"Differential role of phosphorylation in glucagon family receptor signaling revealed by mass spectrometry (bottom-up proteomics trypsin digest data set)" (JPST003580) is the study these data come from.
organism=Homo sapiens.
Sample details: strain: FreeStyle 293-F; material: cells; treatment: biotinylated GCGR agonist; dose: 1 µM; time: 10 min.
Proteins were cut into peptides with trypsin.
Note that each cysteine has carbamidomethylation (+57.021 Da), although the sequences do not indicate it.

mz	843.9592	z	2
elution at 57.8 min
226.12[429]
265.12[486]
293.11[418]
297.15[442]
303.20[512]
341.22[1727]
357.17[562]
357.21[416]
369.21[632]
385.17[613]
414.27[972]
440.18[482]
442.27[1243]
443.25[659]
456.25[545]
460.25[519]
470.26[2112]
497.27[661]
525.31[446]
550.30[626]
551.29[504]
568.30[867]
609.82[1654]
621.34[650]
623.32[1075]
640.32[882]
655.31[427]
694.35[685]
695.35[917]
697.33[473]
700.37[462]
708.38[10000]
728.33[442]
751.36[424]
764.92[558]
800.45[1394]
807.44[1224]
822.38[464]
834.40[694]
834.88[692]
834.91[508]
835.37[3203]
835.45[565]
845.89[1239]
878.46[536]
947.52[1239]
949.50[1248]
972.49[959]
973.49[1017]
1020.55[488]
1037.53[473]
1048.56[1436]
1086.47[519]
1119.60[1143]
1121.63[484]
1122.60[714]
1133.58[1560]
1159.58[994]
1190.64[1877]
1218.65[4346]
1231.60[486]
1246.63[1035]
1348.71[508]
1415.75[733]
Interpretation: ASLPQAATFGELSGPLK
Reliability: confident, 99%
Mass error: +3.0 ppm
Matched intensity: 36%
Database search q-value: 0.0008
Observed mass: 1685.904 Da
Peaks accounted for:
226.12[429] = n/a
265.12[486] = n/a
293.11[418] = n/a
297.15[442] = int. PQA
303.20[512] = n/a
341.22[1727] = a4
357.17[562] = n/a
357.21[416] = n/a
369.21[632] = b4
385.17[613] = n/a
414.27[972] = y4
440.18[482] = n/a
442.27[1243] = n/a
443.25[659] = n/a
456.25[545] = n/a
460.25[519] = n/a
470.26[2112] = n/a
497.27[661] = b5
525.31[446] = n/a
550.30[626] = b6-H2O
551.29[504] = n/a
568.30[867] = n/a
609.82[1654] = n/a
621.34[650] = b7-H2O
623.32[1075] = n/a
640.32[882] = n/a
655.31[427] = n/a
694.35[685] = n/a
695.35[917] = n/a
697.33[473] = n/a
700.37[462] = n/a
708.38[10000] = y14²⁺
728.33[442] = n/a
751.36[424] = n/a
764.92[558] = y15²⁺
800.45[1394] = y8
807.44[1224] = n/a
822.38[464] = n/a
834.40[694] = n/a
834.88[692] = n/a
834.91[508] = n/a
835.37[3203] = n/a
835.45[565] = n/a
845.89[1239] = n/a
878.46[536] = n/a
947.52[1239] = y9
949.50[1248] = n/a
972.49[959] = n/a
973.49[1017] = n/a
1020.55[488] = n/a
1037.53[473] = n/a
1048.56[1436] = y10
1086.47[519] = n/a
1119.60[1143] = y11
1121.63[484] = n/a
1122.60[714] = n/a
1133.58[1560] = n/a
1159.58[994] = n/a
1190.64[1877] = y12
1218.65[4346] = n/a
1231.60[486] = n/a
1246.63[1035] = n/a
1348.71[508] = n/a
1415.75[733] = y14